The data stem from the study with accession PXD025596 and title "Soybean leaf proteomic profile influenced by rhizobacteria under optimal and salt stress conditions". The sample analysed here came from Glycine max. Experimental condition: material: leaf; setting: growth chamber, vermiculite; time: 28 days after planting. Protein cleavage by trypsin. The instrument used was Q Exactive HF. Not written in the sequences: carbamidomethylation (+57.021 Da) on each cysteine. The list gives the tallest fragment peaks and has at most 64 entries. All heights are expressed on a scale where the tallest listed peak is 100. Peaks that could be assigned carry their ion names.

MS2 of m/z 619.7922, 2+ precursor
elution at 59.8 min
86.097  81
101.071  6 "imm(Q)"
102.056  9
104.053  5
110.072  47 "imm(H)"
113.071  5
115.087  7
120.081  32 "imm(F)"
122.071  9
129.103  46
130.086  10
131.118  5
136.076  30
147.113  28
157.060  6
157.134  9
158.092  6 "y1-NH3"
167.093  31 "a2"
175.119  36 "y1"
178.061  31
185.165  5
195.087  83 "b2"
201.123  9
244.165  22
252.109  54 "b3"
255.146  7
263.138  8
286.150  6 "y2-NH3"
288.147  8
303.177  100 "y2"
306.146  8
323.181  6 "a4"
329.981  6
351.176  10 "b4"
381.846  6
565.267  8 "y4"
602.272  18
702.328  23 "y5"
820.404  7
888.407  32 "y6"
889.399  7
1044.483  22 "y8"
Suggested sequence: GHGVWHFDQR, 0.99
Mods: none
Molecular formula: C56H75N19O14
Calculated mass: 1237.5741 Da
Share of listed intensity explained: 56%
Bond coverage: 7 of 9
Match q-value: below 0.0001
Measured neutral mass: 1237.570 Da
Order taken from the database: G1-H2, F7-D8